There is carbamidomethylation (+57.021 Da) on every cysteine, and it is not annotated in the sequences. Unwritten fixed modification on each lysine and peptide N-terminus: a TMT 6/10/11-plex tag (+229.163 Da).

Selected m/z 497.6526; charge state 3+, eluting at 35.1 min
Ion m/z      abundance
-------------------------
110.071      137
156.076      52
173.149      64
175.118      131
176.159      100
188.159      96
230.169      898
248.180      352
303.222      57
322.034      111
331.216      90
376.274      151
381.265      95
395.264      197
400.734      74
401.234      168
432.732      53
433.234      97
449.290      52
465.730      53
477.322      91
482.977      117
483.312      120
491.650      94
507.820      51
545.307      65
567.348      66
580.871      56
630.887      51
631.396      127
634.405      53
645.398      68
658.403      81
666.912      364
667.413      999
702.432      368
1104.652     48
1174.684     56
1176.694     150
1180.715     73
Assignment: TTKPQTK (99%)
Intensity explained: 34%
Bond coverage: 4 of 6
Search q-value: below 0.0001
What each peak is: 230.169: tag ion; 303.222: a1; 331.216: b1; 376.274: y1; 395.264: b3 2+; 477.322: y2; 491.650: parent-H2O 3+; 507.820: b5 2+; 580.871: y6 2+; 702.432: y4

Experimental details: The sample was taken from Mus musculus. Experimental condition: material: CD4+ T cell blasts; extract: streptavidin affinity purification; mixed: p110δ-AviTag vs control pull-down, unstimulated vs TCR-stimulated. Protein digestion was performed with trypsin. MS2 spectra: HCD, acquired on Q Exactive Plus.